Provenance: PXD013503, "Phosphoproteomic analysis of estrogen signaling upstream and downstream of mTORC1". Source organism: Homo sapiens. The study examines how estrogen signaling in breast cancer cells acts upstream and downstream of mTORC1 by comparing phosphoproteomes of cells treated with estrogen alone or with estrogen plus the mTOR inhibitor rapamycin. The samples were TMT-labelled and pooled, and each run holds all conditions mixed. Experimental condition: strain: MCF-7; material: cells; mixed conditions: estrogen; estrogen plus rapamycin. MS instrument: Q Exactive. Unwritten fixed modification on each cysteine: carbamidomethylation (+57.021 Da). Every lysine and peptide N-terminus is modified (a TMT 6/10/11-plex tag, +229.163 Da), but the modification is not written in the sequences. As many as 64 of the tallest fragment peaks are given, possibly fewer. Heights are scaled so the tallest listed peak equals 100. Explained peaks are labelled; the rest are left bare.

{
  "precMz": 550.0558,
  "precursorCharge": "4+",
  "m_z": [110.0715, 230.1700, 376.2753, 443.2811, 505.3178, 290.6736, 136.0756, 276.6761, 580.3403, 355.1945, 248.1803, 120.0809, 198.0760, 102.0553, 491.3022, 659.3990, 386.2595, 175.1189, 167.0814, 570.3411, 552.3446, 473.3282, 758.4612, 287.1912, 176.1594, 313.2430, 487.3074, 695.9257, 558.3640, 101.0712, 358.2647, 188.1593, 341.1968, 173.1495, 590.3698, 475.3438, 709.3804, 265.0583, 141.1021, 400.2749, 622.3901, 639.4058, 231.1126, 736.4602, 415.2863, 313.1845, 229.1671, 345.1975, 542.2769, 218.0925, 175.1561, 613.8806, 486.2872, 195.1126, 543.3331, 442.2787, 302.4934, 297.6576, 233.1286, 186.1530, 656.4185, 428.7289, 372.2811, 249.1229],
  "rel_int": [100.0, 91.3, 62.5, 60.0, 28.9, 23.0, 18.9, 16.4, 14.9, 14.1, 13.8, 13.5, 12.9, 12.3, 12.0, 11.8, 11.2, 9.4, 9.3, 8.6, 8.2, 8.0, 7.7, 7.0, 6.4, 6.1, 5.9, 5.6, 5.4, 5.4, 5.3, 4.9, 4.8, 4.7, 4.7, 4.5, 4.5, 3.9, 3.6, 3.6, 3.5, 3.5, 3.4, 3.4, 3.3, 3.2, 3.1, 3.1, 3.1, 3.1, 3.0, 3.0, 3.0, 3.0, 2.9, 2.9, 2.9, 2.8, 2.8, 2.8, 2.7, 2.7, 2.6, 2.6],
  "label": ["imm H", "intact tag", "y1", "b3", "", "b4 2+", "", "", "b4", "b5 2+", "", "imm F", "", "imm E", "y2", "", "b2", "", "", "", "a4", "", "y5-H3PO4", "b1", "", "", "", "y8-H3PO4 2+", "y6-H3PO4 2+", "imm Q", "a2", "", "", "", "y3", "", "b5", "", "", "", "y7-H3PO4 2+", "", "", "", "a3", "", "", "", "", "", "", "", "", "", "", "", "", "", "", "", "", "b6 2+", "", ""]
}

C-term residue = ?
K, lysine.

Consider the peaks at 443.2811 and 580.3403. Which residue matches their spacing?
A gap of 137.0592 fits histidine (H), residue mass 137.0589.

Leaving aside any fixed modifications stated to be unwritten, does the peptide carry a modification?
Modified: yes (phosphorylation on S10).

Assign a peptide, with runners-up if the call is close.
GVGHEFQKVS[+79.9663]VDK (99%)

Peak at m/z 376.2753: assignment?
Assignment for m/z 376.2753: y1, i.e. the last residue (K), charge 1+.

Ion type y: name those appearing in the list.
y1, y2 and y3.